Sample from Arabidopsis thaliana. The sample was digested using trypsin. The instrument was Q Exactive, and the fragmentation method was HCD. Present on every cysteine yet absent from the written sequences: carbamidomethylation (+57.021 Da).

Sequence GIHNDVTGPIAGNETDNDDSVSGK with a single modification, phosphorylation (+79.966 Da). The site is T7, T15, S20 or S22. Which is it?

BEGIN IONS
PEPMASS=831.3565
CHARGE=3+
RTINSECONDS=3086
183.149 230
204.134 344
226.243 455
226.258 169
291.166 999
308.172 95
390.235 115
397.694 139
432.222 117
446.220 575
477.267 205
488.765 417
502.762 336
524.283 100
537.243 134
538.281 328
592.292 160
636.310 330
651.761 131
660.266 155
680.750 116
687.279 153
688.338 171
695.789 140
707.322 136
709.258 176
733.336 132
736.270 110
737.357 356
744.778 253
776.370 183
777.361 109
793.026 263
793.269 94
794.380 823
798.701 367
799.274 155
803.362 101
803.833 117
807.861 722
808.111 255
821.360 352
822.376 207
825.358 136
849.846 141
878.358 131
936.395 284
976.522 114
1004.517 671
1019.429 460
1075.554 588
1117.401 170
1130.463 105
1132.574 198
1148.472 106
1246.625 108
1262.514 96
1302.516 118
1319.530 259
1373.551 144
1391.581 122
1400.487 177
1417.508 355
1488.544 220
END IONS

T15 carries the modification: GIHNDVTGPIAGNET[Phospho]DNDDSVSGK. Putting the modification on T15 matches y5 at 477.267, y8 at 821.360 and y9 at 936.395; putting it on S20 does not. Ion(s) y3 at 291.166, y8 at 821.360 and y9 at 936.395: match for T15, no match for S22. The site that agrees with b8 at 794.380, b10 at 1004.517 and b11 at 1075.554 is T15 and not T7.

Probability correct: 0.99
Interpreted peaks: 204.134 = y2 +GK; 291.166 = y3 +S; 390.235 = y4 +V; 477.267 = y5 +S; 592.292 = y6 +D; 707.322 = y7 +D; 821.360 = y8 +N; 936.395 = y9 +D; 1117.401 = y10 +T[Phospho]; 680.750 = y12^2 +NE; 1417.508 = y13 +G; 709.258 = y13^2; 1488.544 = y14 +A; 744.778 = y14^2; 849.846 = y16^2 +PI; 878.358 = y17^2 +G; 308.172 = b3 +GIH; 537.243 = b5 +ND; 636.310 = b6 +V; 737.357 = b7 +T; 794.380 = b8 +G; 397.694 = b8^2; 446.220 = b9^2 +P; 1004.517 = b10 +I; 502.762 = b10^2; 1075.554 = b11 +A; 538.281 = b11^2; 1132.574 = b12 +G; 1246.625 = b13 +N; 688.338 = b14^2 +E; 1019.429 = y10-98; 1148.472 = y11-98; 1262.514 = y12-98; 1319.530 = y13-98; 1400.487 = y13-17; 660.266 = y13-98^2; 695.789 = y14-98^2; 736.270 = y14-17^2; 776.370 = b8-18; 976.522 = a10; 798.701 = prec-98^3; 825.358 = prec-18^3